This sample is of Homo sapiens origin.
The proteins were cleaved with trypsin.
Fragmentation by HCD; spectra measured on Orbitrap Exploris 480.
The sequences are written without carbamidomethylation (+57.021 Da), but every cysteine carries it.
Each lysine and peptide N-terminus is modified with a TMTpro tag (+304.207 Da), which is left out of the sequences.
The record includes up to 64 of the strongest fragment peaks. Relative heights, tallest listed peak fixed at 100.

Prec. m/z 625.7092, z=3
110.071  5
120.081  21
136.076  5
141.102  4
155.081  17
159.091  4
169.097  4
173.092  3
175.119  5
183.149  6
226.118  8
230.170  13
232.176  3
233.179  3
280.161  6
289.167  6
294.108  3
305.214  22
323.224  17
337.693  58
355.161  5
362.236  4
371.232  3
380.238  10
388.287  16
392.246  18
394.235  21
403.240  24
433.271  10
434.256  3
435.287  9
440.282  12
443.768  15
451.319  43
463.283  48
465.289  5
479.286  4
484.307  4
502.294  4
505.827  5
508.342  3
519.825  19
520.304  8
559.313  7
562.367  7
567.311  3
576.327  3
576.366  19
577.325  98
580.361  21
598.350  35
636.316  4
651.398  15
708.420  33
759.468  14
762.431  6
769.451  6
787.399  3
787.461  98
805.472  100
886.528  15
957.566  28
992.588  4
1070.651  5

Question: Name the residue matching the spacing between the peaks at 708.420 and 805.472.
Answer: The peaks are 97.052 apart, matching proline (P) with residue mass 97.053.

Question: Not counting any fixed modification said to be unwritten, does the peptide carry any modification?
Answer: No, there is none to report.

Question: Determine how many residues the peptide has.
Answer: Peptide length = 14 residues.

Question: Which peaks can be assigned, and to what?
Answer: 451.319: y1, 580.361: y2, 651.398: y3, 708.420: y4, 805.472: y5, 403.240: y5++, 362.236: b1, 433.271: b2, 520.304: b3, 577.325: b4, 787.461: b6, 886.528: b7, 957.566: b8, 1070.651: b9, 394.235: y5-H2O++, 502.294: b3-H2O, 559.313: b4-H2O, 769.451: b6-H2O, 759.468: a6, 155.081: internal GP, 226.118: internal PGA, 355.161: internal PGAE, 305.214: cleaved tag

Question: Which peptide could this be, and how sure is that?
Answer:
* GASGPLVALPGAEK (0.99)

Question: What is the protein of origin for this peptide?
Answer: Synaptopodin-2 (SYNPO2, Q9UMS6), residues 210 to 223.